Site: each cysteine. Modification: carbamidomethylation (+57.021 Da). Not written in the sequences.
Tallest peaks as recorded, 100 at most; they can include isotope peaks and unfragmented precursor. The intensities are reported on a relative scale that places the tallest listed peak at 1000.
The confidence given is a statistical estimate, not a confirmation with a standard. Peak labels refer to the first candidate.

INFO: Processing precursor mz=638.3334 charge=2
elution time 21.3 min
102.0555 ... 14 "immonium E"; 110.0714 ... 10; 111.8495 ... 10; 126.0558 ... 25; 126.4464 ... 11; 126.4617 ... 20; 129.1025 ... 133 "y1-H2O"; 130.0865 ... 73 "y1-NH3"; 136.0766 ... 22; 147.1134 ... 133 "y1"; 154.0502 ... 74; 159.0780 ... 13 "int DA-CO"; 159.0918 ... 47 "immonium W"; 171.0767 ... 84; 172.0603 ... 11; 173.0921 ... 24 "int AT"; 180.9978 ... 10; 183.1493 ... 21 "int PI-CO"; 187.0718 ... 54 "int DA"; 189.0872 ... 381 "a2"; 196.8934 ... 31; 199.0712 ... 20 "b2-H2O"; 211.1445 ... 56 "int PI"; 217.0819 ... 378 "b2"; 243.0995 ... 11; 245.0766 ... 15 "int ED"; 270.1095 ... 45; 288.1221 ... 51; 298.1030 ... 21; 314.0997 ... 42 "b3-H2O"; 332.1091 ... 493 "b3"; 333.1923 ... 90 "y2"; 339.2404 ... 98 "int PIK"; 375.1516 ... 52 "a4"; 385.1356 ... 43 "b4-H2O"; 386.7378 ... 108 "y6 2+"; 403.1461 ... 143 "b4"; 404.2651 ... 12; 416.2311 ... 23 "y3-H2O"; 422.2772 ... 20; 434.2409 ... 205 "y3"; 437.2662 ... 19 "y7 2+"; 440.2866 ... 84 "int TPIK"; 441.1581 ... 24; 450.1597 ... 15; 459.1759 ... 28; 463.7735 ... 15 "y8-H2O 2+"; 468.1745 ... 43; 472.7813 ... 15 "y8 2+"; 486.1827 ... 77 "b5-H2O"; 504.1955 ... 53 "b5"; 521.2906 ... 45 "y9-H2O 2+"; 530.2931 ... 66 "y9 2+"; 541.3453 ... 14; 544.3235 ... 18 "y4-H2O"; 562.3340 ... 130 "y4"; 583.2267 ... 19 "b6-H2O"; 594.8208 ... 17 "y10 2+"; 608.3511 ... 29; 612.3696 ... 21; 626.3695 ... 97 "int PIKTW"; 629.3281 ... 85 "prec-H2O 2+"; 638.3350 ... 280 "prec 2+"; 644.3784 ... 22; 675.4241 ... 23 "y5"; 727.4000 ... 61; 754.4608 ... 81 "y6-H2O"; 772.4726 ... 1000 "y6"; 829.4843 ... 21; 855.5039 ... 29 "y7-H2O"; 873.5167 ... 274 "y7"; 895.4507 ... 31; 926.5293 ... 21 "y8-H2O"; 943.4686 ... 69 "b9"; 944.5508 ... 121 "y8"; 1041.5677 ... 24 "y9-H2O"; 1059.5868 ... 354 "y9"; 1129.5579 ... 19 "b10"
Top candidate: SEDATPIKTWK
Estimated confidence: 0.99
Modified residues: none | Formula: C57H90N14O19 | Monoisotopic mass: 1274.6507 Da | Protein: Glutaminase A (SMACR_02525, A0A8S8ZQD4) | Measured neutral mass: 1274.652 Da | Peptide ends: one end was not made by the enzyme | Residues the ladder does not order: none

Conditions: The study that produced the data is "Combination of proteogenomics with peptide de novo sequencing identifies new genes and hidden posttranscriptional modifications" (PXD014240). Species sampled: Sordaria macrospora. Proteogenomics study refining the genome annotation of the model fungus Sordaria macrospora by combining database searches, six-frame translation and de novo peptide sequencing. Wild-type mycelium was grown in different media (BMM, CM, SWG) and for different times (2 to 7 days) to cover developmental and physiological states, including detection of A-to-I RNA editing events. Protein digestion was performed with trypsin.